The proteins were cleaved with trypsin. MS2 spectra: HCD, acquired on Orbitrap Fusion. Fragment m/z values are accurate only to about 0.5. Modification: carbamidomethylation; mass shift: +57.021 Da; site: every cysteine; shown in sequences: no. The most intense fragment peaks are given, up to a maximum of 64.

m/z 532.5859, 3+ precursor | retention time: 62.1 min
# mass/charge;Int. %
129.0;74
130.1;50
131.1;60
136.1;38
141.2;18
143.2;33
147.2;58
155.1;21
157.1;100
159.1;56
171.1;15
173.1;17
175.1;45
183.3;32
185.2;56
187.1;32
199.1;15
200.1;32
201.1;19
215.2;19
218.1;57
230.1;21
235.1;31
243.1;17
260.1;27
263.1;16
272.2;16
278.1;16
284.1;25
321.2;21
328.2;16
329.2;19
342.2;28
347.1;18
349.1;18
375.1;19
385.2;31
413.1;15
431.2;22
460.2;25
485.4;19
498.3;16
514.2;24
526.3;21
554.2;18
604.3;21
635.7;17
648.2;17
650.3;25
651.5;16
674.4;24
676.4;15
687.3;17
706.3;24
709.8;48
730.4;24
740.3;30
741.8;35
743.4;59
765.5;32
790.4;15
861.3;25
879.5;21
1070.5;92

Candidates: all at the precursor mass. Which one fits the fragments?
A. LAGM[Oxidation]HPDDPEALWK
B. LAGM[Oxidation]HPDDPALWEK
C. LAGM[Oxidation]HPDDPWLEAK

Option: C; peptide: LAGM[Oxidation]HPDDPWLEAK.

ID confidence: near certain
Ions assigned:
* 147.2 = y1
* 218.1 = y2
* 347.1 = y3
* 460.2 = y4
* 743.4 = y6
* 1070.5 = y9
* 604.3 = y10++
* 706.3 = y12++
* 741.8 = y13++
* 185.2 = b2
* 526.3 = b5
* 129.0 = y1-H2O
* 200.1 = y2-H2O
* 329.2 = y3-H2O
* 157.1 = a2
* 498.3 = a5
* 159.1 = W immonium